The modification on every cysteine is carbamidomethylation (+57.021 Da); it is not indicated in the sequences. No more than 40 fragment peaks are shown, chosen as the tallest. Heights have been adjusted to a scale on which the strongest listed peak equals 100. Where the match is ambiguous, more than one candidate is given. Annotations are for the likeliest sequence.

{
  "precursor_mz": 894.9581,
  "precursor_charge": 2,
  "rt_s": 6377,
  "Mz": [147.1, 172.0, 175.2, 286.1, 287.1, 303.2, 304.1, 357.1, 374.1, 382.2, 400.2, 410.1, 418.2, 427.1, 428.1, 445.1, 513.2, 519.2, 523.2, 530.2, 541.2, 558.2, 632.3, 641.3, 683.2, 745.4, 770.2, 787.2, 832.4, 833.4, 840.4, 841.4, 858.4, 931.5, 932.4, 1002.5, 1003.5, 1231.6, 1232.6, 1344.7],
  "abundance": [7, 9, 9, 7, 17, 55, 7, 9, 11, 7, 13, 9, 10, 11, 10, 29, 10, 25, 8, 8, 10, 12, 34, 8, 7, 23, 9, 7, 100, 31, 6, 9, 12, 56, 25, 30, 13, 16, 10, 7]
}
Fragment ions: 175.2 [y1 +R]; 303.2 [y2 +Q]; 418.2 [y3 +D]; 519.2 [y4 +T]; 632.3 [y5 +L]; 745.4 [y6 +L]; 832.4 [y7 +S]; 931.5 [y8 +V]; 1002.5 [y9 +A]; 1231.6 [y11 +TQ]; 1344.7 [y12 +I]; 445.1 [b5]; 558.2 [b6 +I]; 787.2 [b8 +TQ]; 858.4 [b9 +A]; 286.1 [y2-NH3]; 400.2 [y3-H2O]; 427.1 [b5-H2O]; 541.2 [b6-NH3]; 641.3 [b7-H2O]; 770.2 [b8-NH3]; 840.4 [b9-H2O]; 841.4 [b9-NH3]; 530.2 [a6]; 833.4 [y7 13C]; 932.4 [y8 13C]; 1003.5 [y9 13C]; 1232.6 [y11 13C]
Likeliest peptide: ASNGDITQAVSLLTDQR
Confidence: high, 99%
PTMs: none; Elemental formula: C73H125N23O29; Monoisotopic mass: 1787.9014 Da; Precursor error: +0.2 ppm; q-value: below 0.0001; Observed mass: 1787.902 Da; Residues whose order the peaks leave open: A1-D5, T7-Q8

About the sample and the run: Sample origin: Mus musculus. The sample: material: foetal testis; time: embryonic day 16.5; genotype: Spocd1 HA-tagged (Spocd1HA/+); treatment: benzonase; extract: anti-HA immunoprecipitation. Digestion of the proteins employed trypsin. MS instrument: Orbitrap Fusion Lumos | fragmentation: HCD. MS2 resolution: low (0.5 m/z tolerance).